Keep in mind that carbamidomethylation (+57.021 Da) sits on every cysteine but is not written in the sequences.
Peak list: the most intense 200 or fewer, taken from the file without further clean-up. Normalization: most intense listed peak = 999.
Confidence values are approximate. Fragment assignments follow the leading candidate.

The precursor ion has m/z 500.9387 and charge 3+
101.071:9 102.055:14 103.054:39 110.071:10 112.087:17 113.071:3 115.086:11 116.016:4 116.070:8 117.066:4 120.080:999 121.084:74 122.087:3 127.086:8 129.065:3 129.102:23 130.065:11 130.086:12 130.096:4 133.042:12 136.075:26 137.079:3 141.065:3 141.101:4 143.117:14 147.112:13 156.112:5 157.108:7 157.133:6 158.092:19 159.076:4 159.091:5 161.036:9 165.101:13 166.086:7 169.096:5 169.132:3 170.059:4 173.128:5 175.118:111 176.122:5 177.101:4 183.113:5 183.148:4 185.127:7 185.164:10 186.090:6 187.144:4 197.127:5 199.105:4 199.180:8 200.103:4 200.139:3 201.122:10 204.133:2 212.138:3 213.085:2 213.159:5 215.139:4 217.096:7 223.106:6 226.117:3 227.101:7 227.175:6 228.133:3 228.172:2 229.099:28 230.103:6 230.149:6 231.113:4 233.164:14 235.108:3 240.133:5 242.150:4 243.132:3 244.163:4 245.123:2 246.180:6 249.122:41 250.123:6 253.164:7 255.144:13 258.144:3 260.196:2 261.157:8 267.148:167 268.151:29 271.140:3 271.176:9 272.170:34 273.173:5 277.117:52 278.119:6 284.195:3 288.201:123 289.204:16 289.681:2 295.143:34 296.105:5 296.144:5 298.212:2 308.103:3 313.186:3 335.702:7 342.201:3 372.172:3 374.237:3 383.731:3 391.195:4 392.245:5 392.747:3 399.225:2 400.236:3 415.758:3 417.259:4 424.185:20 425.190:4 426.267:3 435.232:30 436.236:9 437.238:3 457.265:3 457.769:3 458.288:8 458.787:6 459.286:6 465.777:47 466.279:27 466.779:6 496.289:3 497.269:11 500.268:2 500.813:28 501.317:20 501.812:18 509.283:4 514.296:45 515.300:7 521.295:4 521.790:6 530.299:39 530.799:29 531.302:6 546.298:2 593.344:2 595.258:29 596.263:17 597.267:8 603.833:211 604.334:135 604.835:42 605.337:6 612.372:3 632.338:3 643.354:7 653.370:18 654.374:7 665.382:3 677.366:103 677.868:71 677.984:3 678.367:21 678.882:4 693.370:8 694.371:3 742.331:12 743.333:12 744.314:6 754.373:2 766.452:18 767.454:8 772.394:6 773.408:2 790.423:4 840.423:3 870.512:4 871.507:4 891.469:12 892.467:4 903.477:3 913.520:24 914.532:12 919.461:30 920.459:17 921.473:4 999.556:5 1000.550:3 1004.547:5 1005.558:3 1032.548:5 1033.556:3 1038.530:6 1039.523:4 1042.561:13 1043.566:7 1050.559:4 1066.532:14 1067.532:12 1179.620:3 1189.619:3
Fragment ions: 102.055 E immonium; 112.087 R-NH3 immonium; 120.080 F immonium; 121.084 F immonium 13C; 122.087 F immonium 13C2; 157.108 y1-H2O; 158.092 y1-NH3; 175.118 y1; 176.122 y1 13C; 199.105 internal PE-CO; 215.139 internal EI-CO; 227.101 internal PE; 233.164 internal FI-CO; 243.132 internal EI; 249.122 internal FE-CO; 250.123 internal FE-CO 13C; 261.157 internal FI; 267.148 a2; 268.151 a2 13C; 271.176 y2-NH3; 277.117 internal FE; 278.119 internal FE 13C; 288.201 y2; 289.204 y2 13C; 295.143 b2; 296.144 b2 13C; 335.702 y5++; 383.731 y6-NH3++; 392.245 y6++; 392.747 y6++ 13C; 417.259 internal FIR; 424.185 internal FFE; 425.190 internal FFE 13C; 457.265 y7-NH3++; 465.777 y7++; 466.279 y7++ 13C; 466.779 y7++ 13C2; 496.289 y4-H2O; 497.269 y4-NH3; 514.296 y4; 515.300 y4 13C; 521.295 y8-H2O++; 521.790 y8-NH3++; 530.299 y8++; 530.799 y8++ 13C; 531.302 y8++ 13C2; 546.298 internal EFIR; 603.833 y9++; 604.334 y9++ 13C; 604.835 y9++ 13C2; 605.337 y9++ 13C3; 653.370 y5-NH3; 654.374 y5-NH3 13C; 677.366 y10++; 677.868 y10++ 13C; 678.367 y10++ 13C2; 766.452 y6-NH3; 767.454 y6-NH3 13C; 913.520 y7-NH3; 1042.561 y8-NH3; 1043.566 y8-NH3 13C
Peptide call: FFFEFIRPEIR
How sure: 0.50
Not ruled out: FFFEFIRPELR (confidence 0.50)
The I/L forms fit the peaks equally well.
Precursor neutral mass: 1499.794 Da

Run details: Digestion: trypsin. Precursors were fragmented using HCD; instrument: Q Exactive HF.